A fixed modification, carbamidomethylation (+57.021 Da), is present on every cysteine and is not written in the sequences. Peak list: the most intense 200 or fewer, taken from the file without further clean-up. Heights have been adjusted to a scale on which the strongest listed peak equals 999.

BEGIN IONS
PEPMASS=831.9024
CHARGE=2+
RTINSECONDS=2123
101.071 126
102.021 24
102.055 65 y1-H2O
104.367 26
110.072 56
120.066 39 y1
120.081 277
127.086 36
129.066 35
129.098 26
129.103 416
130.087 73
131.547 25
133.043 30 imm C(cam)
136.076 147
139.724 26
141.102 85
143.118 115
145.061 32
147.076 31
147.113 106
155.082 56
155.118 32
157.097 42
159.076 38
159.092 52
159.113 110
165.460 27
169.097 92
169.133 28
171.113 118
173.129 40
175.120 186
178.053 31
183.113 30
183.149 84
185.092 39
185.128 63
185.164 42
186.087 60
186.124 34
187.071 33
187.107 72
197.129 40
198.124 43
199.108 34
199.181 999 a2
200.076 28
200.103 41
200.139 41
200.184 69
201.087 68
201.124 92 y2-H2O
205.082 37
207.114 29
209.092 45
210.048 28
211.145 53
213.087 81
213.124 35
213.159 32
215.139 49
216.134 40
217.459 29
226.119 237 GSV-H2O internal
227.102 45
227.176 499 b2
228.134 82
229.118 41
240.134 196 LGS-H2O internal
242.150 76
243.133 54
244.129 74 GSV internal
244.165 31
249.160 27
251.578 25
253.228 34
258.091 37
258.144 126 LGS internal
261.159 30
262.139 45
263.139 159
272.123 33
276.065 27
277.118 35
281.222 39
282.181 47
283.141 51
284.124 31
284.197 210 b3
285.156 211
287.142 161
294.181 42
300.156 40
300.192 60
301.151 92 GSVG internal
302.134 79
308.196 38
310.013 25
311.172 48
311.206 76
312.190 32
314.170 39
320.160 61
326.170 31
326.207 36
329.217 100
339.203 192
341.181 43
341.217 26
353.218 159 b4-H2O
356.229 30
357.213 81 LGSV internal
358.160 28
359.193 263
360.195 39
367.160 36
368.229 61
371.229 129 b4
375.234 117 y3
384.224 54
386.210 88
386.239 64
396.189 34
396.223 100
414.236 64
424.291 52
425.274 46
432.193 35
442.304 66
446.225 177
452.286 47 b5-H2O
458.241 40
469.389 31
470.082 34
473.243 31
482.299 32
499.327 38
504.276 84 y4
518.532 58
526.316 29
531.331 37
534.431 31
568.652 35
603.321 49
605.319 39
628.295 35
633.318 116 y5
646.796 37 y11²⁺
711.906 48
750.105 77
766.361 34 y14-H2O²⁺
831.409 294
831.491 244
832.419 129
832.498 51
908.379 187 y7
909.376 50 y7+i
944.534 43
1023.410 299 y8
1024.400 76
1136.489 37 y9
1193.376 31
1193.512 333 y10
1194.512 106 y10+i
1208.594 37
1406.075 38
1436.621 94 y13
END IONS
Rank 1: ILGSVGIDCDEERVT
Confidence: very strong, 99%
Mods: only the fixed ones
Cleavages seen: 11 of 14
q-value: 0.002
Measured neutral mass: 1661.790 Da
Residues the ladder does not order: C9-D10, R13-V14

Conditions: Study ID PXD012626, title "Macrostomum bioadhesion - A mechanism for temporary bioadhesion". Species sampled: Macrostomum lignano. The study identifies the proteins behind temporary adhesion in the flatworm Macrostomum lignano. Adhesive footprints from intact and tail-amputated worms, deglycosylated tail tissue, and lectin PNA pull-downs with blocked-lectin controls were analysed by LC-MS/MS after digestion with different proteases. Recorded for this sample: strain: DV1. Proteins were subjected to digestion with trypsin. Data were collected with HCD fragmentation on Q Exactive.